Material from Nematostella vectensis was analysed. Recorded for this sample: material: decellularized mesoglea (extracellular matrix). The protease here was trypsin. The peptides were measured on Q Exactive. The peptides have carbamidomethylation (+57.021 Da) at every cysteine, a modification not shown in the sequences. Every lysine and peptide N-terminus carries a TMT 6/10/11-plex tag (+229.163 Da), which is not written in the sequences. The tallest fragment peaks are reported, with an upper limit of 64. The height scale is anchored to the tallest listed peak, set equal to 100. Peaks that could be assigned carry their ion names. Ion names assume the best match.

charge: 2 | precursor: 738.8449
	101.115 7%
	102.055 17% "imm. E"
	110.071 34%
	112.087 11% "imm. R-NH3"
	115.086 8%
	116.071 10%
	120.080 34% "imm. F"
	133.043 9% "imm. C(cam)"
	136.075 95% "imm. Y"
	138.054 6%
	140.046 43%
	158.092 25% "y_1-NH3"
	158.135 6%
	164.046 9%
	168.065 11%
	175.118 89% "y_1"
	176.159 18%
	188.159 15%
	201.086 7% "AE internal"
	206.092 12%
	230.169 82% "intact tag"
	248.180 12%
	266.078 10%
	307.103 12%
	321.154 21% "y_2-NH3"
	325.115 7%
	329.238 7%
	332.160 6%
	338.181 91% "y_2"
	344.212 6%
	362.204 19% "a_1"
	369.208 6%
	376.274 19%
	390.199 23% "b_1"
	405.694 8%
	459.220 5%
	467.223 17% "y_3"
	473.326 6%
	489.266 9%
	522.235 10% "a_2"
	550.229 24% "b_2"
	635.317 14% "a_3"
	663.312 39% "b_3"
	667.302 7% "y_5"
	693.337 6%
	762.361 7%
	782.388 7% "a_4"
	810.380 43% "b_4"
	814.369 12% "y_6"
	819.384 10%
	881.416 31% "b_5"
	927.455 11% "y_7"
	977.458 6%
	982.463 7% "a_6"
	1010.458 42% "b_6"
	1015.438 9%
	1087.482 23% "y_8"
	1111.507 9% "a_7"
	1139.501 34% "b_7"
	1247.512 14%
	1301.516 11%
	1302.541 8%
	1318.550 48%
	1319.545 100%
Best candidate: CCLFAEEYR [99%]
PTMs: only the fixed ones; Monoisotopic mass: 1475.6740 Da; Precursor mass error: +0.8 ppm; Intensity explained: 63%; Bonds covered: 8 of 8; Source protein: Stimulator of interferon genes protein (v1g246111, A7SLZ2); Taxon: Nematostella vectensis; Neutral mass: 1475.675 Da; Order not fixed by the main ion series: none